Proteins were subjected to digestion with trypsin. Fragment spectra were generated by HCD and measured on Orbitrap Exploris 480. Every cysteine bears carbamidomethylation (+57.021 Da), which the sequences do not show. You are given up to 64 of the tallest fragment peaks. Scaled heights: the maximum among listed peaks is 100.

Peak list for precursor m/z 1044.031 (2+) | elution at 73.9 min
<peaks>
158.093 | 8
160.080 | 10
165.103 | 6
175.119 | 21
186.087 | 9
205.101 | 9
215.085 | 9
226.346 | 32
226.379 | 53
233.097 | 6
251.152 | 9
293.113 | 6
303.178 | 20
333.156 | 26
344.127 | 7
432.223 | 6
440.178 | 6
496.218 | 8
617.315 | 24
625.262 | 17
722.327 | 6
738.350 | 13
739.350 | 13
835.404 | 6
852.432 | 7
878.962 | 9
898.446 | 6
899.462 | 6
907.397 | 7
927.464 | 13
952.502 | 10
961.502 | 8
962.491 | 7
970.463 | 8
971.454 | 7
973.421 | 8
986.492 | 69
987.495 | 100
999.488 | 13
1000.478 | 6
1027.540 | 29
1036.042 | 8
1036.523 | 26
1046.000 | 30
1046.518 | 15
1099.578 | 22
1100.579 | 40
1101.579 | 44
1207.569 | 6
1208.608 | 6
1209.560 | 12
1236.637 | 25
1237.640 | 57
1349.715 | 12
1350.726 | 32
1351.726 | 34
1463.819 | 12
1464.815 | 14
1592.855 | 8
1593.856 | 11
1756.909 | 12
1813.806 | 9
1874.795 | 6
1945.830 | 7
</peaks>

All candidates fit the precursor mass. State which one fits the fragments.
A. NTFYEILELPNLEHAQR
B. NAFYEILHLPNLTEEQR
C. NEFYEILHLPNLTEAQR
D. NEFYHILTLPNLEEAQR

Candidate B.

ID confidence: confident
Marked peaks: 158.093 -> a2 | 175.119 -> y1 | 186.087 -> b2 | 303.178 -> y2 | 333.156 -> b3 | 432.223 -> y3 | 496.218 -> b4 | 625.262 -> b5 | 738.350 -> b6 | 971.454 -> b8-NH3 | 986.492 -> y8 | 1099.578 -> y9 | 1101.579 -> b9 | 1236.637 -> y10 | 1349.715 -> y11